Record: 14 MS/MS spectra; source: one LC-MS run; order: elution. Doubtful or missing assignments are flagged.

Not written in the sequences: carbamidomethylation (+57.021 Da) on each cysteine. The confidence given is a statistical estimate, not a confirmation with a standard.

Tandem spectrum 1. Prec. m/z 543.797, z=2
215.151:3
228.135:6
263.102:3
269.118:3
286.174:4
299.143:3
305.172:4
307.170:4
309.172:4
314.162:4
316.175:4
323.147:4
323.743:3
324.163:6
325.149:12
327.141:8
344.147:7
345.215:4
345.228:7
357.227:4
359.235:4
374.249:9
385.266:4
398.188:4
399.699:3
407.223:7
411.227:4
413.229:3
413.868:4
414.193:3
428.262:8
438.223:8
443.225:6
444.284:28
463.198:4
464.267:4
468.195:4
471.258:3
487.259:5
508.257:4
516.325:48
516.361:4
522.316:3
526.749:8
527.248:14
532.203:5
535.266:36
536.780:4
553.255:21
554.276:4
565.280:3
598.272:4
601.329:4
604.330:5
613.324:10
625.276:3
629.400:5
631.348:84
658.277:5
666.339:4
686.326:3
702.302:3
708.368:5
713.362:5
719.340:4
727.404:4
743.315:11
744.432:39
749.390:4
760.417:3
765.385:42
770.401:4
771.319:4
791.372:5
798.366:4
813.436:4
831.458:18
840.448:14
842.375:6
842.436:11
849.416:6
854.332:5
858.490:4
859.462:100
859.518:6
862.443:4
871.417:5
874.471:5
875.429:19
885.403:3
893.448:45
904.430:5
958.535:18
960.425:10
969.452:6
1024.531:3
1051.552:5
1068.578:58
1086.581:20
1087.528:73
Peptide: QVDLDAAAKR
Confidence in the match: 99%
Other contenders: nothing close
Marked peaks: 374.249 -> y3; 516.325 -> y5; 631.348 -> y6; 316.175 -> y6++; 744.432 -> y7; 859.462 -> y8; 958.535 -> y9; 228.135 -> b2; 357.227 -> y3-NH3; 428.262 -> y4-NH3; 307.170 -> y6-H2O++; 727.404 -> y7-NH3; 842.436 -> y8-NH3; 471.258 -> y9-NH3++; 325.149 -> b3-H2O; 553.255 -> b5-H2O; 625.276 -> b6-NH3; 1086.581 -> precursor; 344.147 -> int DLD

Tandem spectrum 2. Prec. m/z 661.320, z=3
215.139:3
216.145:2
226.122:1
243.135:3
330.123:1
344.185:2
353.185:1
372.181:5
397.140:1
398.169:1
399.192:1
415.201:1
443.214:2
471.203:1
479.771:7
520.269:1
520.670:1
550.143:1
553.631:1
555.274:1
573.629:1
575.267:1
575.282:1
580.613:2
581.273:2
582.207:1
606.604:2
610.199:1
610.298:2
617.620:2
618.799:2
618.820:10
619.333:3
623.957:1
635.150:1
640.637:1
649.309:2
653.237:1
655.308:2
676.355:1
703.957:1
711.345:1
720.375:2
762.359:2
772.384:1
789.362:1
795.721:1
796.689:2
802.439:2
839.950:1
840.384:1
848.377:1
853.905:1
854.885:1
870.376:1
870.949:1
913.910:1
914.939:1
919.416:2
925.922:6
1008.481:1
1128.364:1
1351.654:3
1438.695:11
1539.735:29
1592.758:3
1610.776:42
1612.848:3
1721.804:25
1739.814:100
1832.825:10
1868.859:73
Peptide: no reliable match

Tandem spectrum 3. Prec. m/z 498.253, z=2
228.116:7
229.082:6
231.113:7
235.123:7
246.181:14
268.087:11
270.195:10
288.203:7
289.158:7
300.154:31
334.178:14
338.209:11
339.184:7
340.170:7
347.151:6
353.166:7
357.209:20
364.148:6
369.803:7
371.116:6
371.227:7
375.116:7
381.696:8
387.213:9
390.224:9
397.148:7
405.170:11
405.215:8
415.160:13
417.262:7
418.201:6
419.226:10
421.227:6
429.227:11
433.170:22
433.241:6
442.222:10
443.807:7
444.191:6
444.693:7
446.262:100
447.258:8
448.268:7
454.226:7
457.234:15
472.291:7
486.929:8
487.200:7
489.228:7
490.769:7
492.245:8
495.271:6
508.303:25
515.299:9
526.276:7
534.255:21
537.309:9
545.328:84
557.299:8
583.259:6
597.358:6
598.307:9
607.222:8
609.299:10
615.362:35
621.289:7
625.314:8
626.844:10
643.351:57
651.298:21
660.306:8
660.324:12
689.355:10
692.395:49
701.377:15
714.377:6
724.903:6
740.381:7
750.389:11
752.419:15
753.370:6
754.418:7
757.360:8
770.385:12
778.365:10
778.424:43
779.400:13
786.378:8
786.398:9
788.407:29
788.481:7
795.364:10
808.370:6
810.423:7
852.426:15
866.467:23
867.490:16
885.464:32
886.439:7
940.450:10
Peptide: ESSFVAEVK
Confidence in the match: 99%
Other contenders: nothing close
Marked peaks: 246.181 -> y2; 446.262 -> y4; 545.328 -> y5; 692.395 -> y6; 390.224 -> y7++; 866.467 -> y8; 621.289 -> b6; 357.209 -> y3-H2O; 429.227 -> y4-NH3; 433.170 -> b4-H2O; 300.154 -> int VAE; 334.178 -> int SFV; 405.215 -> int SFVA

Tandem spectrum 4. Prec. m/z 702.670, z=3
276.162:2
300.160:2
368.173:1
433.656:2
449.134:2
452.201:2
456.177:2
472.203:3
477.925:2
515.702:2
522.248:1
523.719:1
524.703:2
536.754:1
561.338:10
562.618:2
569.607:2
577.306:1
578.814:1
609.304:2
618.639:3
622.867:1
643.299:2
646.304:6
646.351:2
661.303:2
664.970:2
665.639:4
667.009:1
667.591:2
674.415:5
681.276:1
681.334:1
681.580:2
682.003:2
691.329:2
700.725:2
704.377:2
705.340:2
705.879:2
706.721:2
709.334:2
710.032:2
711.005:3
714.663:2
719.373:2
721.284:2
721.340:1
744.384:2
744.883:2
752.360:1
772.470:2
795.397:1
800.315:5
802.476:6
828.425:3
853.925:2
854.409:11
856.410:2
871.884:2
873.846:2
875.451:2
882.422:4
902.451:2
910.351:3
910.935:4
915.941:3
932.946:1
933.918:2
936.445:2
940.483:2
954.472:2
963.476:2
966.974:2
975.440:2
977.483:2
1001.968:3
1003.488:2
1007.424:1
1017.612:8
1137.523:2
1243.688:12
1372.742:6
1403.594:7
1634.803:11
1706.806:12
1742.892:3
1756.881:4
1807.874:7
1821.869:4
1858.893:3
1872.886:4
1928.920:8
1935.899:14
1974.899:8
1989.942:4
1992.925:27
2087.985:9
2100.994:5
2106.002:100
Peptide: LGDGEM[+15.9949]DEPESKGAITIATR
Confidence in the match: 99%
Other contenders: nothing close
Marked peaks: 276.162 -> y2; 561.338 -> y5; 674.415 -> y6; 802.476 -> y8; 1017.612 -> y10; 1243.688 -> y12; 1372.742 -> y13; 744.384 -> y14++; 1634.803 -> y15; 882.422 -> y16++; 910.935 -> y17++; 1935.899 -> y18; 1992.925 -> y19; 472.203 -> b5; 681.276 -> b13++; 915.941 -> b18++; 1928.920 -> y19-CH4SO; 1974.899 -> y19-H2O; 871.884 -> b17-NH3++; 681.334 -> precursor-CH4SO+++; 2106.002 -> precursor; 449.134 -> int DGEM[+15.9949]; 744.883 -> y14++ 13C

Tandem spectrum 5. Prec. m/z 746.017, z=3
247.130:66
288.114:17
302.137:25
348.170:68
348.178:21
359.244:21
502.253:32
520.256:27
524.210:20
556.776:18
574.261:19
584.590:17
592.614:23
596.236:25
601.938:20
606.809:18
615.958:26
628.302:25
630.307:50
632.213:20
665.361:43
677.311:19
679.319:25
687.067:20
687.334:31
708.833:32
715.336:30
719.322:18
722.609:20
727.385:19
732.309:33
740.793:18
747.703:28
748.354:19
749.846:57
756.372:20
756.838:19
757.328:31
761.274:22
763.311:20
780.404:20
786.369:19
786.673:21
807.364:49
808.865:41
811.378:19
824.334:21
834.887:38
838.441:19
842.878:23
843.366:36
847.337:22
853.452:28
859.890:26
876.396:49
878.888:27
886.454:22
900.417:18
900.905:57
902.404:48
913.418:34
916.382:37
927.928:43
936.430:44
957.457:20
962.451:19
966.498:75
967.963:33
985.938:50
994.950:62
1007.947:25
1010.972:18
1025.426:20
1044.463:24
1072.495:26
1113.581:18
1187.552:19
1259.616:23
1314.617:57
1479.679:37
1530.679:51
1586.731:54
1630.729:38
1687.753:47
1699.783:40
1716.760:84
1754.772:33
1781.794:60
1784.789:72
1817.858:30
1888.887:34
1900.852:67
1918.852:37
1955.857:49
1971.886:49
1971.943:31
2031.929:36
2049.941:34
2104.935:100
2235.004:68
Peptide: SVDPSRPVQYEGGGADTTATDI
Confidence in the match: 85%
Other contenders: nothing close
Marked peaks: 247.130 -> y2; 348.178 -> y3; 520.256 -> y5; 807.364 -> y8; 967.963 -> y19++; 2049.941 -> y20; 302.137 -> b3; 838.441 -> b8; 966.498 -> b9; 715.336 -> b14++; 1716.760 -> b17; 1817.858 -> b18; 1888.887 -> b19; 2104.935 -> b21; 502.253 -> y5-H2O; 1479.679 -> y15-H2O; 2031.929 -> y20-H2O; 556.776 -> b10-NH3++; 1699.783 -> b17-NH3; 900.417 -> b18-H2O++; 900.905 -> b18-NH3++; 936.430 -> b19-NH3++; 1971.886 -> b20-H2O; 1044.463 -> b21-NH3++

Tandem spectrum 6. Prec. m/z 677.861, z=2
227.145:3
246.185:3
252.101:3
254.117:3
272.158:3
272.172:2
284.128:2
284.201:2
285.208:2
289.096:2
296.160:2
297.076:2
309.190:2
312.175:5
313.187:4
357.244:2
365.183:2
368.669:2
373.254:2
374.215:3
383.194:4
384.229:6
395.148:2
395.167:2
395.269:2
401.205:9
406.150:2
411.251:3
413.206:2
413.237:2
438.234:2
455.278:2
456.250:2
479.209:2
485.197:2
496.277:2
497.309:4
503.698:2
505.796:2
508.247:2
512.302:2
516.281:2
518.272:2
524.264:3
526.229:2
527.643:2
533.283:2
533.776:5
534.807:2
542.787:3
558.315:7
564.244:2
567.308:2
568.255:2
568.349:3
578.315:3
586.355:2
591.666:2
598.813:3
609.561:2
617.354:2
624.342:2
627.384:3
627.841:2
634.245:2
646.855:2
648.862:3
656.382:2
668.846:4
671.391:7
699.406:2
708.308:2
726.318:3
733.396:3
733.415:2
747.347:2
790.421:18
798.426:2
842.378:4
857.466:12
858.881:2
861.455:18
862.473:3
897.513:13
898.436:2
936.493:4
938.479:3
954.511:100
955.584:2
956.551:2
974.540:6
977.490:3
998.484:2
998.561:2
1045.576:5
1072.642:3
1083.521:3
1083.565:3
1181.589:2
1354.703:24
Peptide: TGLEPGELFVHR
Confidence in the match: 99%
Other contenders: nothing close
Marked peaks: 312.175 -> y2; 411.251 -> y3; 558.315 -> y4; 671.391 -> y5; 857.466 -> y7; 954.511 -> y8; 1083.565 -> y9; 598.813 -> y10++; 272.158 -> b3; 401.205 -> b4; 936.493 -> y8-H2O; 533.283 -> y9-H2O++; 533.776 -> y9-NH3++; 383.194 -> b4-H2O; 668.846 -> precursor-H2O++; 1354.703 -> precursor

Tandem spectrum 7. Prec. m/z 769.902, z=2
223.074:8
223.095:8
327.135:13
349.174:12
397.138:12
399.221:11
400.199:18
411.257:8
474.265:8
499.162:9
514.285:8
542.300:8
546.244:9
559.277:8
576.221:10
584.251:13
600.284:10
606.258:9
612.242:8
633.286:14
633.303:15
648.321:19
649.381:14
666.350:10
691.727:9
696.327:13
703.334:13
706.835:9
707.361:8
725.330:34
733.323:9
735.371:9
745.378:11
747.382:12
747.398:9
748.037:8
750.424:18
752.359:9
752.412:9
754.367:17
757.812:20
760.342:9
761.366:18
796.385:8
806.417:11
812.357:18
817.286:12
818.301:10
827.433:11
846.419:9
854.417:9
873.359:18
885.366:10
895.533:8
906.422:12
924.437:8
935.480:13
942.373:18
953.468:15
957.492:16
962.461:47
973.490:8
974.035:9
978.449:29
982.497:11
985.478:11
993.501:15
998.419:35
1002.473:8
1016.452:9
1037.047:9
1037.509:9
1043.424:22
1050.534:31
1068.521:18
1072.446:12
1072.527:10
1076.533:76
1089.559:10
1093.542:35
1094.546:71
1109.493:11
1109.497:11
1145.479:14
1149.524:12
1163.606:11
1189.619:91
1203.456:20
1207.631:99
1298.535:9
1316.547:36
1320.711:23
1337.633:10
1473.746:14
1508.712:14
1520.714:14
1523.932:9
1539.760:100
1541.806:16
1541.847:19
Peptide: AVVELHTADGTLIEA
Confidence in the match: 60%
Other contenders: nothing close
Marked peaks: 399.221 -> b4; 750.424 -> b7; 993.501 -> b10; 1094.546 -> b11; 1207.631 -> b12; 1320.711 -> b13; 1076.533 -> b11-H2O; 1189.619 -> b12-H2O

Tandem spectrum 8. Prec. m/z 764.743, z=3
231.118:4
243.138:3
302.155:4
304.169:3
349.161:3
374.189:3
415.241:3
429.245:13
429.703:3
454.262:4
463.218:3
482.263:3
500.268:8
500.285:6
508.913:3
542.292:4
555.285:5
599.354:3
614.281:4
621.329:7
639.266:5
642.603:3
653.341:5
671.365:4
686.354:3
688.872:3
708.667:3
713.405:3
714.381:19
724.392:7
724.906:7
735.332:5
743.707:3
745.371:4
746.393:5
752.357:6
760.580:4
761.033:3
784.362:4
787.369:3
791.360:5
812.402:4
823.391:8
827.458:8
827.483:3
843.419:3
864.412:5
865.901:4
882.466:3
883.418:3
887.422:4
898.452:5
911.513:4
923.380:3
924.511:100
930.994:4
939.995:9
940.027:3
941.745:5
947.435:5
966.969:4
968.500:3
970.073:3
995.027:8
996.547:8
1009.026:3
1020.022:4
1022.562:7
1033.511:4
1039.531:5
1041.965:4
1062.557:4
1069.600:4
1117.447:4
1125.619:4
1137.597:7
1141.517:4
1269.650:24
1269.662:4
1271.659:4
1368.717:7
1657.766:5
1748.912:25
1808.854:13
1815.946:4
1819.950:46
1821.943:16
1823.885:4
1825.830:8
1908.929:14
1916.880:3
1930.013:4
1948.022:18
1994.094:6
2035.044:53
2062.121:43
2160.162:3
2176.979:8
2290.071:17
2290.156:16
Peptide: MVALDGKPLASGEVPLDVAPQGK
Confidence in the match: 99%
Other contenders: nothing close
Marked peaks: 429.245 -> y4; 500.285 -> y5; 599.354 -> y6; 714.381 -> y7; 827.458 -> y8; 924.511 -> y9; 2062.121 -> y21; 231.118 -> b2; 302.155 -> b3; 415.241 -> b4; 996.547 -> b10; 542.292 -> b11++; 1269.650 -> b13; 1368.717 -> b14; 930.994 -> y19-NH3++; 1022.562 -> y21-H2O++; 454.262 -> b9-H2O++; 724.392 -> b15-H2O++

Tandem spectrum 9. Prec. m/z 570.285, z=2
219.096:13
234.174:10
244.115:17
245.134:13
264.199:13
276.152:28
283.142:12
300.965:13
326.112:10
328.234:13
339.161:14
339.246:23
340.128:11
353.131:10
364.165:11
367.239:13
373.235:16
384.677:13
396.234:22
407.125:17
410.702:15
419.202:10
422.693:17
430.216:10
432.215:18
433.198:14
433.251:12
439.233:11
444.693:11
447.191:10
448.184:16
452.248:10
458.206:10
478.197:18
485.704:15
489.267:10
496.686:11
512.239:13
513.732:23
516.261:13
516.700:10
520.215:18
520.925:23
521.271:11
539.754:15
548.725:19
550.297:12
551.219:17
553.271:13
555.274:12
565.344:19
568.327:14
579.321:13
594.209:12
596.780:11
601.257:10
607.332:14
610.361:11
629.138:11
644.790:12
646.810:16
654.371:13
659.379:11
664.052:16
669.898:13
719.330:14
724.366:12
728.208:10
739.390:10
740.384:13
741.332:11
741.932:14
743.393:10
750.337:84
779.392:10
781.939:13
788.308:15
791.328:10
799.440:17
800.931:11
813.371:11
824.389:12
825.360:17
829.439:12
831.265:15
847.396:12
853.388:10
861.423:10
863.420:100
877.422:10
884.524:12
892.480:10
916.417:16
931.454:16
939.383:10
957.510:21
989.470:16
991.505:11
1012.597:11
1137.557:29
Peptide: YILDMLDEK
Confidence in the match: 30%
Other contenders: nothing close
Marked peaks: 276.152 -> y2; 750.337 -> y6; 863.420 -> y7; 432.215 -> y7++

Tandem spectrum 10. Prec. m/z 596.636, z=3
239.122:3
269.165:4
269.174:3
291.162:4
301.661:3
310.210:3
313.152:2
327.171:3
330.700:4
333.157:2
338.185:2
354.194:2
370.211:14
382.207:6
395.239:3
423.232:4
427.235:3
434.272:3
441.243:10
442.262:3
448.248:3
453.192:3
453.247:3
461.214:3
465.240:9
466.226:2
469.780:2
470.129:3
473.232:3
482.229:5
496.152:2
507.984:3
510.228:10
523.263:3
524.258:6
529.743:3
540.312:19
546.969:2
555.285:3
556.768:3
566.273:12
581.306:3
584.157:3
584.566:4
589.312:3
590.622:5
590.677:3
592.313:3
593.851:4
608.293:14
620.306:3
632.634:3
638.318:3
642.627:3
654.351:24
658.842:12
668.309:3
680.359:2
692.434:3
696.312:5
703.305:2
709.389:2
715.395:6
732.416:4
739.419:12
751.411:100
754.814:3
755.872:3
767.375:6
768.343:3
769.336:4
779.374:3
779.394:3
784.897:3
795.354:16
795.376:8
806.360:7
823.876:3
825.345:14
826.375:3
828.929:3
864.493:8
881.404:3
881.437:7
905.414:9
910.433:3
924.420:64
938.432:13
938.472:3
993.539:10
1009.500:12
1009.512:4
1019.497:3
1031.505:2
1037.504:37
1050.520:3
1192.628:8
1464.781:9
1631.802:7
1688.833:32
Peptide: VGDSIHWELPGGVATHL
Confidence in the match: 99%
Other contenders: nothing close
Marked peaks: 269.165 -> y2; 370.211 -> y3; 441.243 -> y4; 540.312 -> y5; 654.351 -> y7; 751.411 -> y8; 864.493 -> y9; 993.539 -> y10; 658.842 -> y12++; 1631.802 -> y15; 1688.833 -> y16; 795.376 -> b7; 924.420 -> b8; 1037.504 -> b9; 423.232 -> y4-H2O; 581.306 -> y11-H2O++; 1019.497 -> b9-H2O; 1009.512 -> a9; 382.207 -> int PGGVA; 524.258 -> int SIHW; 566.273 -> int IHWE

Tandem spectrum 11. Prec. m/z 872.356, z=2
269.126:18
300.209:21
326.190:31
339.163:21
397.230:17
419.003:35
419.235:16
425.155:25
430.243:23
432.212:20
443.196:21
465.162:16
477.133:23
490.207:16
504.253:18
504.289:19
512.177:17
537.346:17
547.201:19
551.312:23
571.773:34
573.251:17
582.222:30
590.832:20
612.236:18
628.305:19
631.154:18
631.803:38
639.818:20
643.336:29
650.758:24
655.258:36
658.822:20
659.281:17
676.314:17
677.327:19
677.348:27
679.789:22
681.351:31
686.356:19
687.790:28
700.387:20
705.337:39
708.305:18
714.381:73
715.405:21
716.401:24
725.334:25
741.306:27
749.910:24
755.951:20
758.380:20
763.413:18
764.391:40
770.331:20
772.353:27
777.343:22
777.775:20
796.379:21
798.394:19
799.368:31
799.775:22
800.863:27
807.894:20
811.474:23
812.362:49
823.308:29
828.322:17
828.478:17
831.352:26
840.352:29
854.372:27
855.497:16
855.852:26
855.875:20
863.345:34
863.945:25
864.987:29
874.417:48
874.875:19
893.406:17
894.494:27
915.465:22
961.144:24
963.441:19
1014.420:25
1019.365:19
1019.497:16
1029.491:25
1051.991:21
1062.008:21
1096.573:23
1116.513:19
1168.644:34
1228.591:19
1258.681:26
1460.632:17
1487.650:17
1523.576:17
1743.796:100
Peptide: HMDDIISGEFSSGM[+15.9949]MA
Confidence in the match: 30%
Other contenders: HMDDIISGEFSSGMM[+15.9949]A (15%)
The doubt is over which residue is modified.
Marked peaks (top candidate): 425.155 -> y4; 512.177 -> y5; 1019.365 -> y10; 612.236 -> b5; 725.334 -> b6; 812.362 -> b7; 573.251 -> b10++; 679.789 -> b13-H2O++; 840.352 -> precursor-CH4SO++; 863.345 -> precursor-H2O++

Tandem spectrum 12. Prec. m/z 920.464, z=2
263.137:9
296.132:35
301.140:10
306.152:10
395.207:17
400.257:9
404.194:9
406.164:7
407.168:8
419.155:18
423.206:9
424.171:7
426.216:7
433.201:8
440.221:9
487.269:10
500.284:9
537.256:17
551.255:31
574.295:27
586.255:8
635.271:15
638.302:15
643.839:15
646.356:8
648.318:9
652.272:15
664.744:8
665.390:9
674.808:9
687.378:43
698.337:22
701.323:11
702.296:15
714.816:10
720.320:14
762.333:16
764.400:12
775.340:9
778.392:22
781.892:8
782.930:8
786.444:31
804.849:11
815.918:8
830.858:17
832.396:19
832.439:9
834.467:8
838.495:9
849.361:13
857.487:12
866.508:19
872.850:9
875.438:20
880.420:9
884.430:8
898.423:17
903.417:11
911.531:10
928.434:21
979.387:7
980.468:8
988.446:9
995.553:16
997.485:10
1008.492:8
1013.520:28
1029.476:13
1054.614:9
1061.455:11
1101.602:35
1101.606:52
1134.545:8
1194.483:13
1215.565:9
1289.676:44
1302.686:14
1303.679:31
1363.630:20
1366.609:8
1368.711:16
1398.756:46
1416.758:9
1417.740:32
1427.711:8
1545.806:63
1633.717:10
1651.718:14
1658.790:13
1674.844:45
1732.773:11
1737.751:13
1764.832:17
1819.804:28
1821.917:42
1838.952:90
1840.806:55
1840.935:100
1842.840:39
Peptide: FFQQPALRDVTIEEF
Confidence in the match: 99%
Other contenders: nothing close
Marked peaks: 424.171 -> y3; 537.256 -> y4; 638.302 -> y5; 1008.492 -> y8; 1289.676 -> y11; 1417.740 -> y12; 423.206 -> b3; 551.255 -> b4; 648.318 -> b5; 832.439 -> b7; 1303.679 -> b11; 1416.758 -> b12; 1545.806 -> b13; 1674.844 -> b14; 406.164 -> y3-H2O; 643.839 -> b11-NH3++; 1398.756 -> b12-H2O; 764.400 -> b13-H2O++; 395.207 -> a3; 404.194 -> int FQQ

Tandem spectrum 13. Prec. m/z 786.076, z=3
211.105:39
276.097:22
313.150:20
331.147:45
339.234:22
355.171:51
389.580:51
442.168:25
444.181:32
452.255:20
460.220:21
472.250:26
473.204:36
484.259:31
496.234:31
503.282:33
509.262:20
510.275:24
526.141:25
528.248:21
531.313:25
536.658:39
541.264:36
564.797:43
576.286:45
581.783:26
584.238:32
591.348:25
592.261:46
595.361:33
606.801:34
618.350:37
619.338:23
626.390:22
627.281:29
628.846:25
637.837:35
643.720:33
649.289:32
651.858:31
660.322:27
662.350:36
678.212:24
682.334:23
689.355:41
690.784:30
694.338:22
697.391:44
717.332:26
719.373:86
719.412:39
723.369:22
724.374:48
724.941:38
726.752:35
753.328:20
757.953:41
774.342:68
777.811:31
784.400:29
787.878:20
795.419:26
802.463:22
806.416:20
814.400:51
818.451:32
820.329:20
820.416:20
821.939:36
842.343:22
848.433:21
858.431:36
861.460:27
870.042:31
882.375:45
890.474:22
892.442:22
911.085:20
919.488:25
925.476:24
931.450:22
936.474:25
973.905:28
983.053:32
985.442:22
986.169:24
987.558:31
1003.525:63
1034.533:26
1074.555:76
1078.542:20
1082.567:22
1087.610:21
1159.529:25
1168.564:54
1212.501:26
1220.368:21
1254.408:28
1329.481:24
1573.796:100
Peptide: AGVETTTGPLGQGIANAVGMAIAEK
Confidence in the match: 90%
Other contenders: nothing close
Marked peaks: 531.313 -> y5; 662.350 -> y6; 719.373 -> y7; 818.451 -> y8; 1003.525 -> y10; 1074.555 -> y11; 660.322 -> b7; 717.332 -> b8; 814.400 -> b9; 890.474 -> y19-H2O++; 541.264 -> b6-H2O

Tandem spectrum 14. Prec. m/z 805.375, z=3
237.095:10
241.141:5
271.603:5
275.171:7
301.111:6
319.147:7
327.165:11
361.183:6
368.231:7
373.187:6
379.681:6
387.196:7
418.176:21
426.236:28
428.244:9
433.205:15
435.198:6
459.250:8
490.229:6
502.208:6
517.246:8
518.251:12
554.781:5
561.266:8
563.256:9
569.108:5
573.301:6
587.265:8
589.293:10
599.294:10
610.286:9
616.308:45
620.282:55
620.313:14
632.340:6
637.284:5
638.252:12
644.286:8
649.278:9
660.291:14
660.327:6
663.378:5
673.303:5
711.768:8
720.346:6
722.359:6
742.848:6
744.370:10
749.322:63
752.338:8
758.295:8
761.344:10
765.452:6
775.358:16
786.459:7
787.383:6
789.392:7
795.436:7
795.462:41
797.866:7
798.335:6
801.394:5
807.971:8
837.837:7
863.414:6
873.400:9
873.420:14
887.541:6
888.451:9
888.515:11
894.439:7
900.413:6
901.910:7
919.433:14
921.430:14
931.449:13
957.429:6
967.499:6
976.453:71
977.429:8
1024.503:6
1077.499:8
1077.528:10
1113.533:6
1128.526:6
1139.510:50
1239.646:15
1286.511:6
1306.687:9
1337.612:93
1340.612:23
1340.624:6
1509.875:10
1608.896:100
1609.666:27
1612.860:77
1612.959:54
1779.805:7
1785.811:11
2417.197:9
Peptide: [+43.0058]-TLCVVQEGFPTYGGLEGGAMER
Confidence in the match: 85%
Other contenders: nothing close
Marked peaks: 435.198 -> y3; 563.256 -> y5; 620.282 -> y6; 749.322 -> y7; 919.433 -> y9; 976.453 -> y10; 1139.510 -> y11; 1337.612 -> y13; 742.848 -> y14++; 418.176 -> b3; 517.246 -> b4; 616.308 -> b5; 744.370 -> b6; 873.420 -> b7; 1077.499 -> b9; 561.266 -> y11-H2O++; 373.187 -> int LCV; 589.293 -> int PTYGGL

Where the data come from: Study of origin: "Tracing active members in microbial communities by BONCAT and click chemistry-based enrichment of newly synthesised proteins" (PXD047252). Species in the dataset: Saccharomyces cerevisiae and Escherichia coli str. K-12 substr. W3110. The digesting enzyme was trypsin. Tandem mass spectra were obtained on Bruker Daltonics timsTOF series.